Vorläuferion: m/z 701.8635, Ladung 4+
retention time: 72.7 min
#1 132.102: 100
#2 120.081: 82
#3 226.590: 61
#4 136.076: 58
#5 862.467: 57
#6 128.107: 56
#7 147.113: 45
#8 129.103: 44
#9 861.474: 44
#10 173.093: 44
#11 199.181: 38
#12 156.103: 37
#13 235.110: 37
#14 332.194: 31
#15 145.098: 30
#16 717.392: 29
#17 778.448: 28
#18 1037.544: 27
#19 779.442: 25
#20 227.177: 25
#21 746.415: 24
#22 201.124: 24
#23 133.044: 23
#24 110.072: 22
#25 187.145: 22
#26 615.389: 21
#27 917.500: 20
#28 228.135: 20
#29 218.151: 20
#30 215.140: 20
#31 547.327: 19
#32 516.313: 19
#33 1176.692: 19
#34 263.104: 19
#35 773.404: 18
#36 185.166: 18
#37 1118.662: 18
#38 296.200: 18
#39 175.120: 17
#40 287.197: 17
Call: TAVATDTILNQQGQNVIC(cam)VYVAIGQK
ID confidence: high
Alternatives: none
Calculated mass: 2803.4538 Da | Mass error: -10.3 ppm | Matched intensity: 32% | Bonds covered: 9 of 25 | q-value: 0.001 | Organism: Arabidopsis thaliana | Neutral mass: 2803.425 Da | Order taken from the database: T1-A2, V3-I8, L9-G13, Q14-I17, C18-V19, A22-I23, G24-Q25
Matched peaks: 136.076 [immonium Y], 147.113 [y1], 129.103 [y1-H2O], 173.093 [b2], 332.194 [y3], 145.098 [a2], 778.448 [y7], 1037.544 [y9], 746.415 [y13++], 133.044 [immonium C(cam)], 615.389 [y6], 516.313 [y5], 773.404 [b8]

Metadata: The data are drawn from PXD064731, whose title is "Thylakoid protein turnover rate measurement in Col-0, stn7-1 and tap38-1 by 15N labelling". Source species: Arabidopsis thaliana. Experimental condition: strain: Col-0; genotype: wild type; treatment: 15N metabolic labelling. The proteins were cleaved with trypsin. Fragmentation by HCD; spectra measured on Orbitrap Exploris 240.